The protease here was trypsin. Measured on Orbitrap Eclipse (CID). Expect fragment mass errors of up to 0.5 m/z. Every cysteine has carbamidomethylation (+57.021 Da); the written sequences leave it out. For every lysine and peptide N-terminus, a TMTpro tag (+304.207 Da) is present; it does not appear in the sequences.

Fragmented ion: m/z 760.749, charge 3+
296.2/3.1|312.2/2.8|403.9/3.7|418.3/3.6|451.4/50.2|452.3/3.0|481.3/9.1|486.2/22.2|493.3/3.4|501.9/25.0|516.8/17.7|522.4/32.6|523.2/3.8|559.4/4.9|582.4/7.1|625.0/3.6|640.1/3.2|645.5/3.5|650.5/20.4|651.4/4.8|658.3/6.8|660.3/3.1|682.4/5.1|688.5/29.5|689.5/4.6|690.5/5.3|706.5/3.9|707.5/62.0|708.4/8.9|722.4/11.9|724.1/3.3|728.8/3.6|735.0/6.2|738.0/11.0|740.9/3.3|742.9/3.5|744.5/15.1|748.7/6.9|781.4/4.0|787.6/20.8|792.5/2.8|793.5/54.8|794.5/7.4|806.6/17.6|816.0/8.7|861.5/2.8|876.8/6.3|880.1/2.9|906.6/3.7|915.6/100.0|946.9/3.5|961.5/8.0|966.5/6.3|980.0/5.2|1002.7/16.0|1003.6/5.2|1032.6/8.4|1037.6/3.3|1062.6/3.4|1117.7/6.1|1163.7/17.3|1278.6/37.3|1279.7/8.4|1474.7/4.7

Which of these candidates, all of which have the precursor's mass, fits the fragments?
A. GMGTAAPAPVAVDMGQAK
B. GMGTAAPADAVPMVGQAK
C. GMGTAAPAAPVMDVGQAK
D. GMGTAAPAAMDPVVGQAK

Answer: D
Matched b and y fragment ions: 11 for A, 14 for B, 16 for C and 21 for D.

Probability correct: 99%
Explained peaks:
ion	m/z
y(1)	451.4
y(2)	522.4
y(3)	650.5
y(4)	707.5
y(5)	806.6
y(5)²⁺	403.9
y(7)	1002.7
y(7)²⁺	501.9
y(8)	1117.7
y(8)²⁺	559.4
y(9)²⁺	625.0
y(10)²⁺	660.3
y(12)²⁺	744.5
b(2)	493.3
b(5)	722.4
b(6)	793.5
b(8)	961.5
b(8)²⁺	481.3
b(9)	1032.6
b(9)²⁺	516.8
b(10)	1163.7
b(10)²⁺	582.4
b(11)	1278.6
b(12)²⁺	688.5
b(13)	1474.7
b(13)²⁺	738.0
b(14)²⁺	787.6
b(16)²⁺	880.1
b(17)²⁺	915.6
y(4)-NH3	690.5
b(17)-H2O²⁺	906.6
y(1) 13C	452.3
y(2) 13C	523.2
y(4) 13C	708.4
b(6) 13C	794.5
y(7) 13C	1003.6
b(11) 13C	1279.7